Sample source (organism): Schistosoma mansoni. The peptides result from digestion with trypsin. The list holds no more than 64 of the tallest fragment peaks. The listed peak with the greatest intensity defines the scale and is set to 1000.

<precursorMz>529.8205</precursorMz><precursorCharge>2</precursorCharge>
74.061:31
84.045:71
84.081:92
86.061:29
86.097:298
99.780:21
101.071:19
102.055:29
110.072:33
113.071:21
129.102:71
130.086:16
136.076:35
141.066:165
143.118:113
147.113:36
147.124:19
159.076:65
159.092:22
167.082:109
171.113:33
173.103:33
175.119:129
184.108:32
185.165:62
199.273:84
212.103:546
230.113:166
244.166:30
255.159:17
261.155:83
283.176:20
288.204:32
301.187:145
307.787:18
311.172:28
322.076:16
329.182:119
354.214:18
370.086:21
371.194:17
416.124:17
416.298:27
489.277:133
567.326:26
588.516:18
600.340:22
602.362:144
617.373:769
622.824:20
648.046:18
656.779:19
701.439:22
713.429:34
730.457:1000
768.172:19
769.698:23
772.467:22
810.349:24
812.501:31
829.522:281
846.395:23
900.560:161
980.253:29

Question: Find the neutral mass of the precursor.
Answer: That works out to 1057.626 Da: (m/z − 1.00728) × 2.

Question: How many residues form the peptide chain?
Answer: 10 residues long.

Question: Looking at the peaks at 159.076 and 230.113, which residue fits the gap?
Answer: The observed gap, 71.037, agrees with the residue mass of alanine (A), 71.037.

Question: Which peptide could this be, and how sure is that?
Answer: GTAVISNLRK 0.99

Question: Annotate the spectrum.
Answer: 74.061 is T immonium, 84.081 is K-NH3 immonium, 86.097 is L/I immonium, 129.102 is y1-H2O, 130.086 is y1-NH3, 141.066 is b2-H2O, 143.118 is internal AV-CO, 147.113 is y1, 159.076 is b2, 171.113 is internal AV, 212.103 is b3-H2O, 230.113 is b3, 301.187 is a4, 311.172 is b4-H2O, 329.182 is b4, 416.298 is y3, 600.340 is y5-NH3, 617.373 is y5, 713.429 is y6-NH3, 730.457 is y6, 812.501 is y7-NH3, 829.522 is y7, 900.560 is y8

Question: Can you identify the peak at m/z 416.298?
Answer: m/z 416.298 = y3; the last 3 residues (LRK), charge 1+.

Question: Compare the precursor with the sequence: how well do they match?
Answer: The calculated m/z is 529.8195, so the error is +1.9 ppm.

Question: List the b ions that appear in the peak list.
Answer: b2, b3 and b4.

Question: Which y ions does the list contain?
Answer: y1, y3, y5, y6, y7 and y8.